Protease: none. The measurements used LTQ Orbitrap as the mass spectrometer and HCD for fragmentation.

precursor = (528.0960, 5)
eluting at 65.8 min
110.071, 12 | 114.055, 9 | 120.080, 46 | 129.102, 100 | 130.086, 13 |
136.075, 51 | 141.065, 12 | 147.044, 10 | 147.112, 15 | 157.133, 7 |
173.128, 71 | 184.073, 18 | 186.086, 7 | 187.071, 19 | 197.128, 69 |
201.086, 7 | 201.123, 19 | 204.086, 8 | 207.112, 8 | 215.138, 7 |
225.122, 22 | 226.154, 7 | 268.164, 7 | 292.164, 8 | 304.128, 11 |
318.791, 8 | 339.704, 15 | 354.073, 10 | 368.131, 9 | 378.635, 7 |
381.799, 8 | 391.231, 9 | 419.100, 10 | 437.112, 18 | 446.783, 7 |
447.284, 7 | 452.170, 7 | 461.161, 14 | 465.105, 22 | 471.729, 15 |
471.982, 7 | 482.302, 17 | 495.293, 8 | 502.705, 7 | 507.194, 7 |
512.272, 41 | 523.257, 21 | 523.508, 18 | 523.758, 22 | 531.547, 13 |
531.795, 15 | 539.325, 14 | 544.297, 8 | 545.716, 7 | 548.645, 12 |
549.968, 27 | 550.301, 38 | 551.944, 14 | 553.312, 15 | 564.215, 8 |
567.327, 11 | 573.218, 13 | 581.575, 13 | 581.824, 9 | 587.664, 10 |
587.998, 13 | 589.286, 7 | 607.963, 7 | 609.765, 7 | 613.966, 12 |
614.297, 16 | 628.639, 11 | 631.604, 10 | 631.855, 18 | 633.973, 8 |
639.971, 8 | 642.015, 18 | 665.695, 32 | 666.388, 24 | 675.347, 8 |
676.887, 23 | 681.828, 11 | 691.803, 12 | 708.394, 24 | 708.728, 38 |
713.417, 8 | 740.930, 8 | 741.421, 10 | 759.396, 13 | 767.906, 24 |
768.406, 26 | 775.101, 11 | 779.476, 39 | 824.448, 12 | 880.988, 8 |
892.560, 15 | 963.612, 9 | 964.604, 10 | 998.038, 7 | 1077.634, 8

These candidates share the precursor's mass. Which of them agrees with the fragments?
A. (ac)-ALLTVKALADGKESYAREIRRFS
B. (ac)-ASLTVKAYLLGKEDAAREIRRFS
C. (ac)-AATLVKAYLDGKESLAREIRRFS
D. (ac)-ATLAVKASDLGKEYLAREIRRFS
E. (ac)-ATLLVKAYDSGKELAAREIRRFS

B, i.e. (ac)-ASLTVKAYLLGKEDAAREIRRFS.

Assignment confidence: 99%
What each peak is: 339.704 is y5^2, 553.312 is y9^2, 675.347 is y11^2, 767.906 is y13^2, 512.272 is y13^3, 824.448 is y14^2, 549.968 is y14^3, 880.988 is y15^2, 587.664 is y15^3, 642.015 is y16^3, 998.038 is y17^2, 665.695 is y17^3, 708.394 is y18^3, 741.421 is y19^3, 775.101 is y20^3, 114.055 is b1, 201.086 is b2, 713.417 is b7, 759.396 is y13-17^2, 120.080 is F immonium, 136.075 is Y immonium, 550.301 is y14^3 M+1, 587.998 is y15^3 M+1, 708.728 is y18^3 M+1, 768.406 is y13^2 M+1